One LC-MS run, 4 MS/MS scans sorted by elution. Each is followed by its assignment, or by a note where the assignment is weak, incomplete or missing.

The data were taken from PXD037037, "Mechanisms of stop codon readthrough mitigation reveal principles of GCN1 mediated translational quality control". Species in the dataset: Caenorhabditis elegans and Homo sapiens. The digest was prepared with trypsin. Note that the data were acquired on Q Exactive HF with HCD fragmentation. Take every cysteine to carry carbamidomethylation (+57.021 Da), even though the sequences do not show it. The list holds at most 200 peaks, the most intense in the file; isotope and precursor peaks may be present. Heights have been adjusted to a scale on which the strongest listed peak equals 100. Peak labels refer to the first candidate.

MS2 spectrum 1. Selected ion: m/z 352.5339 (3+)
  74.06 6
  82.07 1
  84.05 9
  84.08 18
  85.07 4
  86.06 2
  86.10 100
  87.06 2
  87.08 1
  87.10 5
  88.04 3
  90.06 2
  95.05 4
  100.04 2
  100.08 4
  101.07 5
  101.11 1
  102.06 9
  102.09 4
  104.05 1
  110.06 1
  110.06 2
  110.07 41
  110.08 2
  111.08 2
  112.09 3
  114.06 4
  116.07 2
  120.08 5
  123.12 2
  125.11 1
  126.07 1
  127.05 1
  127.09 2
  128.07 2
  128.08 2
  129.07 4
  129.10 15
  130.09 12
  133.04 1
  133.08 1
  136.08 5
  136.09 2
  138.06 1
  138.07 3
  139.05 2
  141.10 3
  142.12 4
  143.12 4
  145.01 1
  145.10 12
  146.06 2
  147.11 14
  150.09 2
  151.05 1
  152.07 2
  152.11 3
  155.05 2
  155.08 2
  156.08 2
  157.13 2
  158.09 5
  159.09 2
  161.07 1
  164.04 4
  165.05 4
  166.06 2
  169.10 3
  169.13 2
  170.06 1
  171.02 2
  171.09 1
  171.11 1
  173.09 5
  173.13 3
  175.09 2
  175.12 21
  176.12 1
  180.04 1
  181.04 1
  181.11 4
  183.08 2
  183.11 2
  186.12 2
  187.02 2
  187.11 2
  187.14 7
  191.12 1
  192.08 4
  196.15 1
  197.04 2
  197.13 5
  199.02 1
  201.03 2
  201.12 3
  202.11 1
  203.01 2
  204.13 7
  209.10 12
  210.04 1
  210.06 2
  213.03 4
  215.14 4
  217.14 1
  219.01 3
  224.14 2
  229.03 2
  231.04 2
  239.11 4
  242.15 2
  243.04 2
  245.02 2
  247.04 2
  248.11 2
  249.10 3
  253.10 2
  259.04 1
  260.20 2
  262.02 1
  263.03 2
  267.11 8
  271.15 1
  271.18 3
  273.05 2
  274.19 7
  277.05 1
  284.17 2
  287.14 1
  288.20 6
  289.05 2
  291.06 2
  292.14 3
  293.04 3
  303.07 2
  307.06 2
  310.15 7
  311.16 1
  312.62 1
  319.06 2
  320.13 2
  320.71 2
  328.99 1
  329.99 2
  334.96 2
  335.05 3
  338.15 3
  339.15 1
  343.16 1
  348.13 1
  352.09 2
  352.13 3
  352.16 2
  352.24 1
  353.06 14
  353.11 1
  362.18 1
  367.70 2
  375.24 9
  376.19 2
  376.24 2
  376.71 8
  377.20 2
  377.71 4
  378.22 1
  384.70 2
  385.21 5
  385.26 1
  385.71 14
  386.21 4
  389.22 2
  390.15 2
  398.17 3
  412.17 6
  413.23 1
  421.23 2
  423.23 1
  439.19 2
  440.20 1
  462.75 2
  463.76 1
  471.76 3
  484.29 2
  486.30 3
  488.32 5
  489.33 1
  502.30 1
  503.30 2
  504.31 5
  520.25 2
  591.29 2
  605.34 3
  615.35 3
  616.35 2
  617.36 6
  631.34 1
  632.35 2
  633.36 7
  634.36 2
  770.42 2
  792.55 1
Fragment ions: y1 +R 175.12; y2 +L 288.20; y3 +S 375.24; y4 +L 488.32; y5 +E 617.36; y6 +H[Oxidation] 770.42; y6²⁺ 385.71; y7²⁺ +A 421.23; y8²⁺ +T 471.76; b2 +LT 215.14; b7²⁺ 384.70; y1-NH3 158.09; y2-NH3 271.18; y6-H2O²⁺ 376.71; y8-H2O²⁺ 462.75; b2-H2O 197.13; a2 187.14; internal TA-CO 145.10; internal TA-H2O 155.08; internal TA 173.09; internal LS-CO 173.13; internal LS-H2O 183.11; internal LS 201.12; imm(T) 74.06; imm(E-H2O) 84.05; imm(L/I) 86.10; imm(E) 102.06; imm(H) 110.07; imm(R-NH3) 112.09; imm(L/I) iso1 87.10; imm(H) iso1 111.08; y1 iso1 176.12; y3 iso1 376.24; y6-H2O²⁺ iso1 377.20; y6²⁺ iso1 386.21; y4 iso1 489.33
Proposed peptide: LTAH[Oxidation]ELSLR (prob. 55%)
Observed mass: 1054.580 Da

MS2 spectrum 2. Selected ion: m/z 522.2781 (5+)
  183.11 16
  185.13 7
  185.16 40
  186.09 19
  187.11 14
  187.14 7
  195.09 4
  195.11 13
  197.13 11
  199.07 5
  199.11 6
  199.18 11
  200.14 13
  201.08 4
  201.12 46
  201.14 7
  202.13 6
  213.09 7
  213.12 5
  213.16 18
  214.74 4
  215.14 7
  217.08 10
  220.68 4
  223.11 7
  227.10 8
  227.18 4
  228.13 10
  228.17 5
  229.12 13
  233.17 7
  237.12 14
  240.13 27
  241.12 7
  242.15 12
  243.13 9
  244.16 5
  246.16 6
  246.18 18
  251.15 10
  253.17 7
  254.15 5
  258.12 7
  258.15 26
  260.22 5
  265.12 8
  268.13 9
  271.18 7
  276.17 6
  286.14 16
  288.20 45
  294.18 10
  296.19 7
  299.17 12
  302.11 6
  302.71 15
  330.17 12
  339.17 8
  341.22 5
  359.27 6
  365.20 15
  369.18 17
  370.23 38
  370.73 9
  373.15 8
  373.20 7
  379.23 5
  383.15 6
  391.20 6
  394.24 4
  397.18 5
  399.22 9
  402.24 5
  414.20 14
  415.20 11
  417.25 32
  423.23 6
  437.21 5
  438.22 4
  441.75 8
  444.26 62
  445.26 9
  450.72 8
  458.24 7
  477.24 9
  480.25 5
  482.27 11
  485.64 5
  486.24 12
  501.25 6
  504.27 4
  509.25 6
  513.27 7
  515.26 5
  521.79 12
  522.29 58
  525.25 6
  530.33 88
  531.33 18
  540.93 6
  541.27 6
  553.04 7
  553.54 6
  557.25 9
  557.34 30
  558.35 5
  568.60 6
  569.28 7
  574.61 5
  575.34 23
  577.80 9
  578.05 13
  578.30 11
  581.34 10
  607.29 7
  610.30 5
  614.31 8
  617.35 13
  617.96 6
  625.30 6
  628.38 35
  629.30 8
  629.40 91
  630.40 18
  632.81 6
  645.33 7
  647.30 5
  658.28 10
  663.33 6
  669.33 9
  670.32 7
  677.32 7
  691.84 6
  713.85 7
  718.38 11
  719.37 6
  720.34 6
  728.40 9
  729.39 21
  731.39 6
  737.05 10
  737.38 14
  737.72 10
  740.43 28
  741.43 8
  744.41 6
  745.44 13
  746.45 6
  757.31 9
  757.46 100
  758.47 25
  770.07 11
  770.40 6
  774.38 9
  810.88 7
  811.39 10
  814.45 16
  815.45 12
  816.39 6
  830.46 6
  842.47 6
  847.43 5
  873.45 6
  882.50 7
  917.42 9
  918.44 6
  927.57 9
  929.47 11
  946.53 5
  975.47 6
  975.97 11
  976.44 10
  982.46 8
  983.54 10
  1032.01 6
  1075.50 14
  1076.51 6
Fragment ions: y2 +VK 246.18; y3 +I 359.27; y5 +SE 575.34; y7 +GI 745.44; y8 +H 882.50; y8²⁺ 441.75; y9 +T 983.54; y11²⁺ +HL 617.35; y13²⁺ +SD 718.38; y19³⁺ 737.05; y20³⁺ +V 770.07; b2 +NA 186.09; b3 +L 299.17; y2-H2O 228.17; y14-NH3²⁺ 774.38; a3 271.18; y7 iso1 746.45; y20³⁺ iso1 770.40
Proposed peptide: NALVLRPDYESDHLTHGISEIVK selected as M+1 (prob. 90%)
Elemental formula: C115H184N32O37
Observed mass: 2606.354 Da (M+1 peak)

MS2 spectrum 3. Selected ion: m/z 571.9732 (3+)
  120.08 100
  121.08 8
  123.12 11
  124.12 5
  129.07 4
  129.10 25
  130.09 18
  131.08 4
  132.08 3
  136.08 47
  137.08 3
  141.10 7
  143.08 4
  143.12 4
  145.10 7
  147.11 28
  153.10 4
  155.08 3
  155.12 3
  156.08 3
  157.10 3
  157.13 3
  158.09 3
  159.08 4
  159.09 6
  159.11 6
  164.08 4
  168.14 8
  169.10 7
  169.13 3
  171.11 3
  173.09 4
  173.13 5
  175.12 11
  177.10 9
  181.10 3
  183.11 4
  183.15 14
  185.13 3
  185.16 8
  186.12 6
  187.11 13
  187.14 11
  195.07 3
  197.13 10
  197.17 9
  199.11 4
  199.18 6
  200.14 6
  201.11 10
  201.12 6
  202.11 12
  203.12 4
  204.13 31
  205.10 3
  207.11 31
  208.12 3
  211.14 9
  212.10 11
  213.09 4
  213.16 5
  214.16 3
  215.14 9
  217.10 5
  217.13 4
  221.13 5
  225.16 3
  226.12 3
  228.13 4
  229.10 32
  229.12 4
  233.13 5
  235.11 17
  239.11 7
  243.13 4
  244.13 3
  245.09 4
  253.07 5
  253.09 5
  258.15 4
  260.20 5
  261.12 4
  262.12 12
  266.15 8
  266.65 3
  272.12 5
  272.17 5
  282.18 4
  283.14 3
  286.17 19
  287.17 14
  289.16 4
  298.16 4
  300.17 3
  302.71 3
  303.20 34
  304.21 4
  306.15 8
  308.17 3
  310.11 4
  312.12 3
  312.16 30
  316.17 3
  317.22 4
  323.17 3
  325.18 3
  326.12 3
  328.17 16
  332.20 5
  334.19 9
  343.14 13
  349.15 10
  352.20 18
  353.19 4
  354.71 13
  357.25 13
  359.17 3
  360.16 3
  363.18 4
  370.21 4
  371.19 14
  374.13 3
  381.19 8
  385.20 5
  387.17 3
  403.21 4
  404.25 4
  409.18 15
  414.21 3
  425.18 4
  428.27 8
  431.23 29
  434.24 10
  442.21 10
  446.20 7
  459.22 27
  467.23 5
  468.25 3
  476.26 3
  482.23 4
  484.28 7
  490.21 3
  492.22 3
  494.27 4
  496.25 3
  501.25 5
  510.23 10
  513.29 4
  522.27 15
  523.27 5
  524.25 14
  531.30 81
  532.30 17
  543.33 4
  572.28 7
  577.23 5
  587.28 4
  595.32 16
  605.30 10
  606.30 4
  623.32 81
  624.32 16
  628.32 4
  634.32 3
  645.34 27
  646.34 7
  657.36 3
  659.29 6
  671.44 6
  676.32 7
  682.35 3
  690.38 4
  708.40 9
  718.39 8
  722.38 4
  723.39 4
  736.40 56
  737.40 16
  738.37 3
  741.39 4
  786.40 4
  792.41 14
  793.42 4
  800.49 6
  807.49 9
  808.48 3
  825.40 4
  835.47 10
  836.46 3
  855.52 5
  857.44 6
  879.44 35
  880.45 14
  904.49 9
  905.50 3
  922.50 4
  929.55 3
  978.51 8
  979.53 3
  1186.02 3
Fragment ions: y1 +K 147.11; y2 +G 204.13; y3 +V 303.20; y4 +M 434.24; y5 +P 531.30; y5²⁺ 266.15; y6 +N 645.34; y6²⁺ 323.17; y7 +F 792.41; y8 +S 879.44; y9 +V 978.51; b2 +LT 215.14; b3 +H 352.20; b4 +N[Deamidated] 467.23; b5 +G 524.25; b6 +V 623.32; b7 +I 736.40; b8 +V 835.47; b9 +S 922.50; y1-H2O 129.10; y1-NH3 130.09; y2-H2O 186.12; y2-NH3 187.11; y6-NH3 628.32; b2-H2O 197.13; b3-H2O 334.19; b6-H2O 605.30; b7-H2O 718.39; b9-H2O 904.49; a2 187.14; a5 496.25; a6 595.32; internal GV 157.10; internal VI-CO 185.16; internal PM-CO 201.11; internal SF-CO 207.11; internal NP 212.10; internal VI 213.16; internal SF-H2O 217.10; internal PM 229.10; internal SF 235.11; internal TH 239.11; internal HN[Deamidated] 253.09; internal FN 262.12; internal N[Deamidated]GV 272.12; internal HN[Deamidated]G 310.11; internal PMV 328.17; internal NPM 343.14; internal SFN 349.15; internal FNP 359.17; internal HN[Deamidated]GV 409.18; internal SFNP 446.20; internal FNPM 490.21; imm(F) 120.08; imm(F) iso1 121.08; internal SF-CO iso1 208.12; y5²⁺ iso1 266.65; y3 iso1 304.21; y5 iso1 532.30; b6-H2O iso1 606.30; b6 iso1 624.32; y6 iso1 646.34; b7 iso1 737.40; y7 iso1 793.42; b8 iso1 836.46; y8 iso1 880.45
Proposed peptide: LTHN[Deamidated]GVIVSFNPMVGK (prob. 98%)
Elemental formula: C77H124N20O22S
Precursor error: +3.4 ppm
Observed mass: 1712.898 Da

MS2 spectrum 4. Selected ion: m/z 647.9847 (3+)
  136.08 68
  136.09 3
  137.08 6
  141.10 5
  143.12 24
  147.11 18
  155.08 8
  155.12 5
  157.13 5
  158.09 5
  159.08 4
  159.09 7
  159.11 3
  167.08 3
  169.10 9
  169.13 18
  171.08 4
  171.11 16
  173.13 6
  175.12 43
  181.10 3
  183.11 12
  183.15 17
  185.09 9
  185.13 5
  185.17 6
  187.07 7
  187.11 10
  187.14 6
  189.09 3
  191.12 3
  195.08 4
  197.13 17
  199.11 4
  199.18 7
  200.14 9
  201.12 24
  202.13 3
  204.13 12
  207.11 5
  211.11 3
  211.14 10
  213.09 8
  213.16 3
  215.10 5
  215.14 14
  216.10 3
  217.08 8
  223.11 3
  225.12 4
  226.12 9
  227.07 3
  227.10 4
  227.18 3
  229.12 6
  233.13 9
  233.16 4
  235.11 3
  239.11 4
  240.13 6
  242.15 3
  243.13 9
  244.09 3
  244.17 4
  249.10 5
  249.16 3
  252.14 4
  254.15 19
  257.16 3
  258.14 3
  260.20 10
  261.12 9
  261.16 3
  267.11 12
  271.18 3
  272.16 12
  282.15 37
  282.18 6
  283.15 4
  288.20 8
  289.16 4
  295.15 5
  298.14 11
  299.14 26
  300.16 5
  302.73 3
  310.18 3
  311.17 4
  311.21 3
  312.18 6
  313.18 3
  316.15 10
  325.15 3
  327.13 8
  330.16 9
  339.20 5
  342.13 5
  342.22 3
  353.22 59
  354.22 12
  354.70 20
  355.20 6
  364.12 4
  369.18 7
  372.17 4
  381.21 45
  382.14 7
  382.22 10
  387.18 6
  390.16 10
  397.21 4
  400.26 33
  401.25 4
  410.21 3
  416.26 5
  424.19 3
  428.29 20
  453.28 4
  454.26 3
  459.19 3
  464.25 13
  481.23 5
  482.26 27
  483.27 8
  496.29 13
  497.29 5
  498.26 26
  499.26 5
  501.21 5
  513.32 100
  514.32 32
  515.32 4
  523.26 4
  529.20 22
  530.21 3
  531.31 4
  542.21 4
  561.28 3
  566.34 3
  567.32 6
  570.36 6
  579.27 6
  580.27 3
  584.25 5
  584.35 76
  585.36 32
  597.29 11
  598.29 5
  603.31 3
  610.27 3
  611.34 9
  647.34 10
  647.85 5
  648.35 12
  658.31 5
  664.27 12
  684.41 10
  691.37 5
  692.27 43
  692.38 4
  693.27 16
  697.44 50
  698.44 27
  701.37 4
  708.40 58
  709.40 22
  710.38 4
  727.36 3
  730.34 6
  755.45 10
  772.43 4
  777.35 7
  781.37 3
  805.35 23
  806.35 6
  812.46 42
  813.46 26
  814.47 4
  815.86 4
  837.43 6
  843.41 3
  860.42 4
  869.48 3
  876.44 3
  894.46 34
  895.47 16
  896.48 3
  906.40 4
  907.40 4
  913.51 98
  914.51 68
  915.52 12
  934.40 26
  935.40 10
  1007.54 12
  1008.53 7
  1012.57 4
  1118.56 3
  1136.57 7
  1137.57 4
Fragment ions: y1 +R 175.12; y2 +H 312.18; y3 +W 498.26; y4 +I 611.34; y5 +P 708.40; y5²⁺ 354.70; y6 +E 837.43; y7 +G 894.46; y8 +L 1007.54; y9 +E 1136.57; b2 +HE 267.11; b3 +D 382.14; b4 +F 529.20; b5 +Y 692.27; b6 +I 805.35; b7 +E 934.40; y1-NH3 158.09; y2-NH3 295.15; y3-NH3 481.23; y5-NH3 691.37; y6-H2O²⁺ 410.21; y7-H2O 876.44; y9-H2O 1118.56; b2-H2O 249.10; b3-H2O 364.12; a2 239.11; a4 501.21; a5 664.27; a6 777.35; a7 906.40; internal ELG-H2O 282.15; internal ELG 300.16; imm(Y) 136.08; imm(W) 159.09; imm(Y) iso1 137.08; y5²⁺ iso1 355.20; y3 iso1 499.26; b4 iso1 530.21; b5 iso1 693.27; y5 iso1 709.40; b6 iso1 806.35; y7 iso1 895.47; y7 iso2 896.48; a7 iso1 907.40; b7 iso1 935.40; y9 iso1 1137.57
Proposed peptide: HEDFYIELGEPIWHR selected as M+1 (prob. 99%)
Elemental formula: C91H125N23O25
Observed mass: 1940.932 Da (M+1 peak)